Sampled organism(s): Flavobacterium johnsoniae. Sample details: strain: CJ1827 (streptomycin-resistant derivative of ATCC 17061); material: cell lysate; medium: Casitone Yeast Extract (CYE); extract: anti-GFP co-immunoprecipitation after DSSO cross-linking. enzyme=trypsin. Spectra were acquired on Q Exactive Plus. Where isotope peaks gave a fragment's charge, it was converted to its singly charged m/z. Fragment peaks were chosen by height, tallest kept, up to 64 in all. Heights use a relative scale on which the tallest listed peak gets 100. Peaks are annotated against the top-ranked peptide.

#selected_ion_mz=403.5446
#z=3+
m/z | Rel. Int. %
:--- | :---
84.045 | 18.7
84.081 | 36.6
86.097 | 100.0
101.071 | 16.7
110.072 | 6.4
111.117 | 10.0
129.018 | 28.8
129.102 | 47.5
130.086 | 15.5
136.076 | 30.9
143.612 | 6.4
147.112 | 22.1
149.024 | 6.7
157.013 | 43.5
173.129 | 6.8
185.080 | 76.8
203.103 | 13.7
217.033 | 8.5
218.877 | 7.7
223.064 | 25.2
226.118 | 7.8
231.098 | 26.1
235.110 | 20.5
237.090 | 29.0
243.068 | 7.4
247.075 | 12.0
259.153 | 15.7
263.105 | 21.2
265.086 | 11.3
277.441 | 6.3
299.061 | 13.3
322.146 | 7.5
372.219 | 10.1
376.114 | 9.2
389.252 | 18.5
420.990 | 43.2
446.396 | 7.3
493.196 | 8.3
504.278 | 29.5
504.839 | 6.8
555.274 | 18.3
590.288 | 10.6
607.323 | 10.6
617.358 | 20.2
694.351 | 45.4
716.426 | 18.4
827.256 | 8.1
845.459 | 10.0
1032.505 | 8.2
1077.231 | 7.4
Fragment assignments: 84.045 = immonium E-H2O, 84.081 = immonium K-NH3, 86.097 = immonium L/I, 129.102 = y1-H2O, 130.086 = y1-NH3, 147.112 = y1, 235.110 = a2, 263.105 = b2, 372.219 = y3-NH3, 389.252 = y3, 493.196 = b4, 504.278 = y4, 555.274 = y9++, 617.358 = y5, 716.426 = y6, 845.459 = y7
Peptide call: VM(diox)TEVLDNKK
Conf.: probable
Modified residues: dioxidation on M2
Chemical formula: C50H89N13O19S
Theoretical neutral mass: 1207.6118 Da
Precursor error: +0.1 ppm
Share of listed intensity explained: 42%
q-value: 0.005
From protein: Predicted pyrophosphatase or phosphodiesterase, AlkP superfamily (SAMN05444388_102662, A0A1M5JRF8)
Location: 530-539
Taxon: Flavobacterium johnsoniae
Observed mass: 1207.612 Da